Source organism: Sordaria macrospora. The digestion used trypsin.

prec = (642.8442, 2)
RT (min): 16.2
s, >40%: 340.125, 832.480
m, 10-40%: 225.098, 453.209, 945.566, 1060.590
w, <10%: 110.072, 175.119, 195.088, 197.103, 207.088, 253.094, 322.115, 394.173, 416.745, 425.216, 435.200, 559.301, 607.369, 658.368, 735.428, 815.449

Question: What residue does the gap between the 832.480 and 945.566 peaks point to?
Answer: The peaks are 113.086 apart, matching leucine or isoleucine (L/I) with residue mass 113.084.

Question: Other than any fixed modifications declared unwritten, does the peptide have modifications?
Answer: No, there is none to report.

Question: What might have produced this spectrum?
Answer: SHDIPGAPHVVR
Posterior probability: 0.99

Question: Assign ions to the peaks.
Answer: 110.072 (Imm-H); 175.119 (y1); 197.103 (a2); 207.088 (b2-18); 225.098 (b2); 253.094 (int(HD)); 322.115 (b3-18); 340.125 (b3); 416.745 (y8(2+)); 425.216 (a4); 435.200 (b4-18); 453.209 (b4); 559.301 (int(PGAPHV)); 607.369 (y5); 735.428 (y7); 815.449 (y8-17); 832.480 (y8); 945.566 (y9); 1060.590 (y10)

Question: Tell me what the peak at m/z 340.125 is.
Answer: The ion b3 gives the peak at m/z 340.125; it corresponds to the first 3 residues (SHD), charge 1+.

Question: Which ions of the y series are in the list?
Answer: y1, y5, y7, y8, y9 and y10.

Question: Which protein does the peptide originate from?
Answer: DNA ligase (SMACR_00082, A0A8S8ZKB7), residues 799 to 810.

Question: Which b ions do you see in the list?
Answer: b2, b3 and b4.